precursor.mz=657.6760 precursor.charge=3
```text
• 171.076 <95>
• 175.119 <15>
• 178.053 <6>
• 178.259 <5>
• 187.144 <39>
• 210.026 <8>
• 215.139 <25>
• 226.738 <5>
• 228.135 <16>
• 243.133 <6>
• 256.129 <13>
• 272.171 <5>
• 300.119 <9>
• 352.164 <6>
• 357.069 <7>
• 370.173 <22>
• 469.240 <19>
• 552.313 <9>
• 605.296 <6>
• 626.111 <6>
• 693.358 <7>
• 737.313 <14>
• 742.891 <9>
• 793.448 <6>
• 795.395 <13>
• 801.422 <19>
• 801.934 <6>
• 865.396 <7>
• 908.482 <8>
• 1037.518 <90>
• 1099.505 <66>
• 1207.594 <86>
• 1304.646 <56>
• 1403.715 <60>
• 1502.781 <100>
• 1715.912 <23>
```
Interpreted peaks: {"175.12": "y1", "272.17": "y2", "793.45": "y7", "1304.65": "y12", "1403.72": "y13", "1502.78": "y14", "801.42": "y15++", "256.13": "b2", "370.17": "b3", "469.24": "b4", "693.36": "y13-H2O++", "742.89": "y14-H2O++", "352.16": "b3-H2O", "228.14": "a2"}
Matches: {"[+27.9949]-NLNVVVGSEHTHGAQKPR": "very weak"}
Neutral mass: 1970.006 Da

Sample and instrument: Sample organism: Flavobacterium johnsoniae. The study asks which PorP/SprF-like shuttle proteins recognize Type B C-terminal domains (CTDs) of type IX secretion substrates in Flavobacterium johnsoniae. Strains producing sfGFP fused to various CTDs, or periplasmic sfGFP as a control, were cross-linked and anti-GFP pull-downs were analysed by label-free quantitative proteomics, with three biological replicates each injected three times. Conditions of this sample: strain: CJ1827 (streptomycin-resistant derivative of ATCC 17061); material: cell lysate; medium: Casitone Yeast Extract (CYE); extract: anti-GFP co-immunoprecipitation after DSSO cross-linking. The protease here was trypsin. These spectra were measured on Q Exactive Plus. The software merged each recognised isotope cluster into one peak at charge 1.